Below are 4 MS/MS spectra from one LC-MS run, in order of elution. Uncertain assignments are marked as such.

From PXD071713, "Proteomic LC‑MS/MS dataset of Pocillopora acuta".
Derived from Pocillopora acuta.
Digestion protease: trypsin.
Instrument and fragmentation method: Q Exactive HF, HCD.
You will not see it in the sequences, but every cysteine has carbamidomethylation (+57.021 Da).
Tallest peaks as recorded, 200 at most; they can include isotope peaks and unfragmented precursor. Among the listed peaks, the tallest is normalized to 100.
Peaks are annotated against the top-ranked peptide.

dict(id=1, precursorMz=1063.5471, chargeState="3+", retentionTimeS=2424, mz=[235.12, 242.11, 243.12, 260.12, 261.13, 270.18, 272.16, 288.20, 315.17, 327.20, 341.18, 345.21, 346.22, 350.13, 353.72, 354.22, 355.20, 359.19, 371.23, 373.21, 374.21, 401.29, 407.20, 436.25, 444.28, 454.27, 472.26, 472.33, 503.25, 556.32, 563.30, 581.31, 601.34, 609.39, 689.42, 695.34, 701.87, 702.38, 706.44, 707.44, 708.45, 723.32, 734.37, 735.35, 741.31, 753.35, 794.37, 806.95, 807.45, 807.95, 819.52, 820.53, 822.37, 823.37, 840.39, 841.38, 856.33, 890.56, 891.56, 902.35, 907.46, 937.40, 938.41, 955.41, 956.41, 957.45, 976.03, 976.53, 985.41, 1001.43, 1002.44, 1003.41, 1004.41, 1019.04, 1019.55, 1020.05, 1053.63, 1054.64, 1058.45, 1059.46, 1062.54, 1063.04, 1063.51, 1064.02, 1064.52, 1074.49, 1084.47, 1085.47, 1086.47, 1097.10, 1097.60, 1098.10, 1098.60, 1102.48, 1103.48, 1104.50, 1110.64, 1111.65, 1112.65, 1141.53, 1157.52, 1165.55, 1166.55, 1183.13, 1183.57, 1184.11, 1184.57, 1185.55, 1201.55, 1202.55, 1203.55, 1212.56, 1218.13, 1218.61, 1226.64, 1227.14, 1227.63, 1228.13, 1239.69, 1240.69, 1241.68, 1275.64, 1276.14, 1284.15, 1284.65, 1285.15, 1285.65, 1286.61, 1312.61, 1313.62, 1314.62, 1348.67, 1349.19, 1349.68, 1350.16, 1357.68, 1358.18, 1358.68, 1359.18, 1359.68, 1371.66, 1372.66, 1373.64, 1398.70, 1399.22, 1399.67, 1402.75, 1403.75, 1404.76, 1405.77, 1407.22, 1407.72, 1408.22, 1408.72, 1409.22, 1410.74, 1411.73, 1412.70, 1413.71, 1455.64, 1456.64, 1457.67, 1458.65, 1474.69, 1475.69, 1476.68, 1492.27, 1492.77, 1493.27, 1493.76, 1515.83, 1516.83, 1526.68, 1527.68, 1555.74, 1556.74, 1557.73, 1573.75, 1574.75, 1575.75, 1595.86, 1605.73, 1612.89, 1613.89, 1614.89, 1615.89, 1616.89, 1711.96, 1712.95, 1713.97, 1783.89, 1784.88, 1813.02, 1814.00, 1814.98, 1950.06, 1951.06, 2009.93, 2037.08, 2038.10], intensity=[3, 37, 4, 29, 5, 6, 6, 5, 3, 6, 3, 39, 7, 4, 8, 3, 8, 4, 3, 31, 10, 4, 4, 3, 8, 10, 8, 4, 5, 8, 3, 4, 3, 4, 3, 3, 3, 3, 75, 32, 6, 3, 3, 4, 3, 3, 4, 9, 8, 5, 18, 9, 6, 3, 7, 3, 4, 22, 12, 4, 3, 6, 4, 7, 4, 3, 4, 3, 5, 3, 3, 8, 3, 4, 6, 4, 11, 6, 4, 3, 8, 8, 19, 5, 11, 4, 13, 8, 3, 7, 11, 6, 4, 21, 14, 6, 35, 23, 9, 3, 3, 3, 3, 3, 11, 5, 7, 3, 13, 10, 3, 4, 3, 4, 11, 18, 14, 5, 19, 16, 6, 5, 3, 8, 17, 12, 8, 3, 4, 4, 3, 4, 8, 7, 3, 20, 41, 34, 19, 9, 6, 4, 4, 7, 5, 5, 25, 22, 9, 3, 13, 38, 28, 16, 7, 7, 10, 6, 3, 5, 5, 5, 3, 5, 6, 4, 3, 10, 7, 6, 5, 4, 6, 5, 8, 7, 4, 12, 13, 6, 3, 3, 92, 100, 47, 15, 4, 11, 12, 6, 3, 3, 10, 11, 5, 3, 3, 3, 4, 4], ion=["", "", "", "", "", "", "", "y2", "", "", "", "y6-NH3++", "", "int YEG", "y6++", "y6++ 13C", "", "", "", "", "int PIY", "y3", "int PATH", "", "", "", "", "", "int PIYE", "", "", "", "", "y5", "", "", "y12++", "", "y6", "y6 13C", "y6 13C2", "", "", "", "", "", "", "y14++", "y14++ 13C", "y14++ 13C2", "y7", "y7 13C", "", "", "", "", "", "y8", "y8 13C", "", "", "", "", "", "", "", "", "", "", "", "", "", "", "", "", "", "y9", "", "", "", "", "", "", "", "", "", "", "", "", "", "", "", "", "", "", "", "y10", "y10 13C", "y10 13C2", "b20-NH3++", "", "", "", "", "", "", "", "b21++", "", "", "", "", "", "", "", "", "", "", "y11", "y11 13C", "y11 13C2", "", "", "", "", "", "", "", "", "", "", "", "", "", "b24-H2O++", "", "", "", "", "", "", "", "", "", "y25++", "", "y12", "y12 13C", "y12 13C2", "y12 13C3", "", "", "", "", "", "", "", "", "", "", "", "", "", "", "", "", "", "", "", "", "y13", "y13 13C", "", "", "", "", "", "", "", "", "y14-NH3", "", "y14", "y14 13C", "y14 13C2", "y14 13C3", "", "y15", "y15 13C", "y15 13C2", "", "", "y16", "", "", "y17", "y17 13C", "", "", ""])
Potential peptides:
#1 IMFETFNSPATHTVPIYEGYALPHAIIR | very strong, 99%
Chemical formula: C149H222N36O40S
Neutral mass: 3187.619 Da
Termini: one end was not made by the enzyme

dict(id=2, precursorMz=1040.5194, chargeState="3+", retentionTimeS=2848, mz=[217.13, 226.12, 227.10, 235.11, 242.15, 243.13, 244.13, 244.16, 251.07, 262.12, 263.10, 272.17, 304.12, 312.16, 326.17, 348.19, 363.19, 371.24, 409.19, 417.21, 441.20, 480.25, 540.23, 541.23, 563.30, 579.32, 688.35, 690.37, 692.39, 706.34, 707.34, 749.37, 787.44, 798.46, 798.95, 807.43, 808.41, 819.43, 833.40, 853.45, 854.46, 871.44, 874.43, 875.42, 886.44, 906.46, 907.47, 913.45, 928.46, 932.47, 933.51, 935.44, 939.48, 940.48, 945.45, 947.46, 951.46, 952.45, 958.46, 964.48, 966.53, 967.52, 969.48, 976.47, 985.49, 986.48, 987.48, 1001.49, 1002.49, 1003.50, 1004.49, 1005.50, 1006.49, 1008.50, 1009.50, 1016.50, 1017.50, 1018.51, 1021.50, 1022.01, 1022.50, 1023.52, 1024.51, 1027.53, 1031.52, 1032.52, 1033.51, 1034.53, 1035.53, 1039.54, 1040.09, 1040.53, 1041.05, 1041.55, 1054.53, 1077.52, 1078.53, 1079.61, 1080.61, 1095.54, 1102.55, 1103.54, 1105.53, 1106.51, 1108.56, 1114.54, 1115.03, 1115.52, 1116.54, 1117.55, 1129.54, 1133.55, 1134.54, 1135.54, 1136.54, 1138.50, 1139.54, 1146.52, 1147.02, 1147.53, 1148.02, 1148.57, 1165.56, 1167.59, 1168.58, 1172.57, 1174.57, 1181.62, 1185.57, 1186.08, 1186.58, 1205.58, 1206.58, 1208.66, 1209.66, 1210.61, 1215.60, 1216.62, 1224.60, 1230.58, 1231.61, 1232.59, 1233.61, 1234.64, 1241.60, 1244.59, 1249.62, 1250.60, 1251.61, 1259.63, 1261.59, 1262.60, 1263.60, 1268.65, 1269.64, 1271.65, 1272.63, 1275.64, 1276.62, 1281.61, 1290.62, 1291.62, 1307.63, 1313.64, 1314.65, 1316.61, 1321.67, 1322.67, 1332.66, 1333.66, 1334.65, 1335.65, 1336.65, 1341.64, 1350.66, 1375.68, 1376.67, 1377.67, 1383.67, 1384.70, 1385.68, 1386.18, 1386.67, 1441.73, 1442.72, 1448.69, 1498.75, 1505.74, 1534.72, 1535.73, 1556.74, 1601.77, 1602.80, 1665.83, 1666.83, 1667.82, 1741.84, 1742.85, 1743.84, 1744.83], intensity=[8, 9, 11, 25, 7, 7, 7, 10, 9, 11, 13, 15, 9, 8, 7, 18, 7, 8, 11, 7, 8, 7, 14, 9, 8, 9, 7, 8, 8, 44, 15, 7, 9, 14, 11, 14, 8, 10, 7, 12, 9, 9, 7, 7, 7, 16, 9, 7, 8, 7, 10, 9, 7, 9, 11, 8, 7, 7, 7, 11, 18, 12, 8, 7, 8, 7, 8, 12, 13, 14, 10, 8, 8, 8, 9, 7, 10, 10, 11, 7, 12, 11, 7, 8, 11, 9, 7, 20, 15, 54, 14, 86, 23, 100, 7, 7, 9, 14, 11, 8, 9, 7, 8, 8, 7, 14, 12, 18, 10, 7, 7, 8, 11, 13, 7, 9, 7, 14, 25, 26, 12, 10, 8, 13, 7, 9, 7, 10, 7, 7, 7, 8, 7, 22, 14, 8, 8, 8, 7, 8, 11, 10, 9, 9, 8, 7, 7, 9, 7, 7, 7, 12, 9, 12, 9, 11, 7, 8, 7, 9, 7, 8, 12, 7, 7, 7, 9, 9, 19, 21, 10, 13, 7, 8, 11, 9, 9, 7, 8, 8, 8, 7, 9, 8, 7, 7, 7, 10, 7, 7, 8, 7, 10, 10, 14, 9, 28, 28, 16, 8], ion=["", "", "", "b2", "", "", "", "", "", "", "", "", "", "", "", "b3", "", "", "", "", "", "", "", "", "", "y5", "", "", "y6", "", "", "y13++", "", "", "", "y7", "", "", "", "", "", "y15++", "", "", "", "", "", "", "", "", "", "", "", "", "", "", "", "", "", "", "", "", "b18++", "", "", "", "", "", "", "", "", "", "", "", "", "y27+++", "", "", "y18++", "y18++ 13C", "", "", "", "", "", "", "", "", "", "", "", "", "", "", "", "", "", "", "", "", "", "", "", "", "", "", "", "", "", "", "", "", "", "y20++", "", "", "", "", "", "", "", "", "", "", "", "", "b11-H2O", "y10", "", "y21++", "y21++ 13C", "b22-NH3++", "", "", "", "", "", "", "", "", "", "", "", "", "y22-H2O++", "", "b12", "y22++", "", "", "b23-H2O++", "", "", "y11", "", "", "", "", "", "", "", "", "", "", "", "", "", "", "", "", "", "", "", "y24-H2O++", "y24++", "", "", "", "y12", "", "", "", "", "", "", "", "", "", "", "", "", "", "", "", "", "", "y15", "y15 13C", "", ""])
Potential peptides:
#1 AYLASLETLDN[+0.9840]GKPFNDSFNIDLSMTIK as its M+1 isotope | strong, 85%
Chemical formula: C139H216N32O47S
Neutral mass: 3118.536 Da (M+1 peak)

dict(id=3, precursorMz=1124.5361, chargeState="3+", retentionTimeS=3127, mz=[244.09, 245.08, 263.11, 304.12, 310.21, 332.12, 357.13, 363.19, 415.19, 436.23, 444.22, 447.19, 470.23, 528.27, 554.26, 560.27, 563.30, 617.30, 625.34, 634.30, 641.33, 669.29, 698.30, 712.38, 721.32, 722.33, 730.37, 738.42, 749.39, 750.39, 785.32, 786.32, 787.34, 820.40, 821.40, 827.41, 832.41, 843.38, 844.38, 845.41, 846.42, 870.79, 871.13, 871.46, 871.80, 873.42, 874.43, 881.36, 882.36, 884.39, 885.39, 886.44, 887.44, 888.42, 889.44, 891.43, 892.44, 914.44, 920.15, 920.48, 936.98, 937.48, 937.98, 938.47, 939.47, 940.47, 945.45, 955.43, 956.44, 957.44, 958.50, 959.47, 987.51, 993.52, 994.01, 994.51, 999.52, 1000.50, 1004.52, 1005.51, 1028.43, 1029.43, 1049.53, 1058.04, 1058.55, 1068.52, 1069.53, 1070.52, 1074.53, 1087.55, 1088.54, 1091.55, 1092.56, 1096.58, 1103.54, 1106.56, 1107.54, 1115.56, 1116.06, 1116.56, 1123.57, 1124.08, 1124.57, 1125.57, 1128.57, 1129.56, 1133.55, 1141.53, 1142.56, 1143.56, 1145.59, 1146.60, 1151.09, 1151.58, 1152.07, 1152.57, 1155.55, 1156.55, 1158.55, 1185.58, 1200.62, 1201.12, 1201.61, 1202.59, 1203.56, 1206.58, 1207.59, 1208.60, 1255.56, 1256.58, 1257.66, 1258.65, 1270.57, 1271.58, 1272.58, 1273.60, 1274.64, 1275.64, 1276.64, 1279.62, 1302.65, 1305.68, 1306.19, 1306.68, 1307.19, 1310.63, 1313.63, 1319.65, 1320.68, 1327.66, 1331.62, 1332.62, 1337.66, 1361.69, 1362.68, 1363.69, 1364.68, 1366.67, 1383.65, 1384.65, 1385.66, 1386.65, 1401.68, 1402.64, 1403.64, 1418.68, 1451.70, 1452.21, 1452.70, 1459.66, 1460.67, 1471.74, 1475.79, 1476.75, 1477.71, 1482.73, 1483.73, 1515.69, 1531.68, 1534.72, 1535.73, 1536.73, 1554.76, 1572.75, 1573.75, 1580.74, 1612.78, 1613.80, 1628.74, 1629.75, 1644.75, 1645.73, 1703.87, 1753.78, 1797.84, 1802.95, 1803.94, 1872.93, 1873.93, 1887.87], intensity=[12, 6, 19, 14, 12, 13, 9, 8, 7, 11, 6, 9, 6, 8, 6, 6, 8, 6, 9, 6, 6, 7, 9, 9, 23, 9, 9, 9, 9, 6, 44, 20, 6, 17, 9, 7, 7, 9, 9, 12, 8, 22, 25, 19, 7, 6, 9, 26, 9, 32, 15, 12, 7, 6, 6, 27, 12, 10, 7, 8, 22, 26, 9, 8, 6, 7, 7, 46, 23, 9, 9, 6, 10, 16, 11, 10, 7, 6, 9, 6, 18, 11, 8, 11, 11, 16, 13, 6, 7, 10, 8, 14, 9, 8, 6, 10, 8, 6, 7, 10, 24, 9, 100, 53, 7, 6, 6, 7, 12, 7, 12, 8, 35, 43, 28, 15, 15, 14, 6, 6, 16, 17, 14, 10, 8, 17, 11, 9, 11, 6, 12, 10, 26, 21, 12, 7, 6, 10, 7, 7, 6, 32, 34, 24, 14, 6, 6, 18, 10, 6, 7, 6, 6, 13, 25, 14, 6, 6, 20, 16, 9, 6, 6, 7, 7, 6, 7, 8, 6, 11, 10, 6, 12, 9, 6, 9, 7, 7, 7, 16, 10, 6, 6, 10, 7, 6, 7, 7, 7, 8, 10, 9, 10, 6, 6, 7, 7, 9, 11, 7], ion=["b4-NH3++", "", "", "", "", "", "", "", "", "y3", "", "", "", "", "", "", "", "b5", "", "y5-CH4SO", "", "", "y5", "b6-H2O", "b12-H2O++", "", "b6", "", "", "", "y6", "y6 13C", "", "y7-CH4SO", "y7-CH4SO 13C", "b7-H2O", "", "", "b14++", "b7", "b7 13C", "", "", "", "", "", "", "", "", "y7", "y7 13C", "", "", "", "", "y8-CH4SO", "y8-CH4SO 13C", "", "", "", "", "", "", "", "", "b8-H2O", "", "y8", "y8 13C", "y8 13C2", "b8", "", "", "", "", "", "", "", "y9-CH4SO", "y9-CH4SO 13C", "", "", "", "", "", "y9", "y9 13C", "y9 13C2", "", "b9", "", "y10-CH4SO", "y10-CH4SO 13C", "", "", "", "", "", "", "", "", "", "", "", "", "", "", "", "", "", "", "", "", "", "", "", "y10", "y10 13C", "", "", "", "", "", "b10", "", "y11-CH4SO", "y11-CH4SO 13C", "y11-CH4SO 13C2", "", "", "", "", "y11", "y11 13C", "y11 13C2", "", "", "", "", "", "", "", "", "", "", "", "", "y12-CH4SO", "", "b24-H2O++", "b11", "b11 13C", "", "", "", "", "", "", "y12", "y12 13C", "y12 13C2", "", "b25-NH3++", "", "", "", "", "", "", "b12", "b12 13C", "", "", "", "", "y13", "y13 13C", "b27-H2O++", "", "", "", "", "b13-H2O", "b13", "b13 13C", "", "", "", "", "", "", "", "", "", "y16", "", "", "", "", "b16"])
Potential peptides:
#1 EKMDLIDLEDEQIDAEVLDSLAVSM[+15.9949]DNFR as its M+2 isotope | very strong, 99%
Chemical formula: C142H229N35O55S2
Neutral mass: 3370.586 Da (M+2 peak)

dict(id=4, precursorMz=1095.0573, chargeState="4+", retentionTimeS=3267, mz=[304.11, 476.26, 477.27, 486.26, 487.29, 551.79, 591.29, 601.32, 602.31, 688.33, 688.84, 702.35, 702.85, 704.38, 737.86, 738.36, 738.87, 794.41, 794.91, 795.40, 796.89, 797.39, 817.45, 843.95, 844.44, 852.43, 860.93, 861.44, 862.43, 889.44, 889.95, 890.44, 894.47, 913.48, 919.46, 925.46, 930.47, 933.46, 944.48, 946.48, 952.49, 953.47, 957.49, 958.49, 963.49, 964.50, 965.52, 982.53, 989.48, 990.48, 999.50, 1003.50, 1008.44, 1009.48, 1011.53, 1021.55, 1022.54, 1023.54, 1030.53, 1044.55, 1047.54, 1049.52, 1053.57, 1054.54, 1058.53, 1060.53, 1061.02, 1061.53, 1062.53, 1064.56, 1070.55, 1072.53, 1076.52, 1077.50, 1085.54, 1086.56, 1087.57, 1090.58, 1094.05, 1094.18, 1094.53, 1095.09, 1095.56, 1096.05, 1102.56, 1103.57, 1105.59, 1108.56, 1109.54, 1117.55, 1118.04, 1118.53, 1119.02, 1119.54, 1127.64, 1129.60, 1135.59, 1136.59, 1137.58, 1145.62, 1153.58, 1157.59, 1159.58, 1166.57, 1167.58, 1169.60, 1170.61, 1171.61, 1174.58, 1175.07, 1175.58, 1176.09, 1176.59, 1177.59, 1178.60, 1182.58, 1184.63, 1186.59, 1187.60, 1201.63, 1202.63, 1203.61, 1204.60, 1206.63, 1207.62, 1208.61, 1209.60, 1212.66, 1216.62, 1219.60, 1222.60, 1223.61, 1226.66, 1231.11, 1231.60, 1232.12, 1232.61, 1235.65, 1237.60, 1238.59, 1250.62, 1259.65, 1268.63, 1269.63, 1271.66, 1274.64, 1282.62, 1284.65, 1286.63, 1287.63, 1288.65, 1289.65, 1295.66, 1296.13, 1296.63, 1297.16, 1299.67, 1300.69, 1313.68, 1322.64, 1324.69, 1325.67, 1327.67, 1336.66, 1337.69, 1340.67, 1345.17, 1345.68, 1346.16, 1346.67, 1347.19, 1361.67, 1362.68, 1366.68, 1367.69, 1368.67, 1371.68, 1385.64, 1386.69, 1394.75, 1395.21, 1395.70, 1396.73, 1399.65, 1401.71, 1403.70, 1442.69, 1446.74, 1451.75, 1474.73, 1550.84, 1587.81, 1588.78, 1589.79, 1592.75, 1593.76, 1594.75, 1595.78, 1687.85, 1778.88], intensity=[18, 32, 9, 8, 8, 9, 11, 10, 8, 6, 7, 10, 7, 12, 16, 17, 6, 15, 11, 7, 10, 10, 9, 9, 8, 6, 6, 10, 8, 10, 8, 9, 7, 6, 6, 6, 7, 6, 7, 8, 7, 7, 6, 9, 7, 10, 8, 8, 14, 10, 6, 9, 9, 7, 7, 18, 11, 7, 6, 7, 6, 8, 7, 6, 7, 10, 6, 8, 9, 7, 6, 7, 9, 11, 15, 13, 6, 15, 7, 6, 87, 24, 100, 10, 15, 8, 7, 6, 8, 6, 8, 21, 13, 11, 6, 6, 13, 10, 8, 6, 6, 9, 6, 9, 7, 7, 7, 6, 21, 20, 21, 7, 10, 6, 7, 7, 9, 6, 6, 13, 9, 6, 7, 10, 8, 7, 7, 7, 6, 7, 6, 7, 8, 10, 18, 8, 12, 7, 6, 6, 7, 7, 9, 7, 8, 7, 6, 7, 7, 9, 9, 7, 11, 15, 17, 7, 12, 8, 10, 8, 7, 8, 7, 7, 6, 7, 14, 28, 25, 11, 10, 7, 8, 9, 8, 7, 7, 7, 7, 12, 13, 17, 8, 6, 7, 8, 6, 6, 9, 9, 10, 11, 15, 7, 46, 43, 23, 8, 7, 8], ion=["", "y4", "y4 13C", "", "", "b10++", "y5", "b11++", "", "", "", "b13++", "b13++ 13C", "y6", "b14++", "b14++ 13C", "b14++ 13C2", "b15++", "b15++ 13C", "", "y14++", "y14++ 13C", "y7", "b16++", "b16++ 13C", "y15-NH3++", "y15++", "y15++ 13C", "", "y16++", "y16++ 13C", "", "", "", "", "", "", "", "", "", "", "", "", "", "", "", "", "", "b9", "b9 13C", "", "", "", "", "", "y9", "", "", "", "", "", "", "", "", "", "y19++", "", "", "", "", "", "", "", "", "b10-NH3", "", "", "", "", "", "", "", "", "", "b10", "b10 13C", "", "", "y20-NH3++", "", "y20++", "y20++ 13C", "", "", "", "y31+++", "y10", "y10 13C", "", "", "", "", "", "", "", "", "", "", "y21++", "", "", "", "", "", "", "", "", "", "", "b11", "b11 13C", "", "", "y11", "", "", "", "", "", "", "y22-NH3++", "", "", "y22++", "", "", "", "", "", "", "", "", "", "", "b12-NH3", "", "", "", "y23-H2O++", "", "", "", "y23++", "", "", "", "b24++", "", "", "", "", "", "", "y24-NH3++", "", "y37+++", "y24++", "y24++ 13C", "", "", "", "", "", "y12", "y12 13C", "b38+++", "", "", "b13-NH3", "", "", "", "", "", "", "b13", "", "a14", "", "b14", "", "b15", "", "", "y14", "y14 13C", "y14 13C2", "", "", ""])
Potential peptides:
#1 VKQVM[+15.9949]DSGQLVSDALVVELIDDNLGKPECANGFLLDGFPR as its M+2 isotope | moderate, 65%
#2 VKQVM[+15.9949]DSGQLVSDALVVELIDDN[+0.9840]LGKPECANGFLLDGFPR as its M+1 isotope | very weak, 35%
Deamidation and a 13C precursor both add about 1 Da.
Neutral mass: 4376.200 Da (M+2 peak)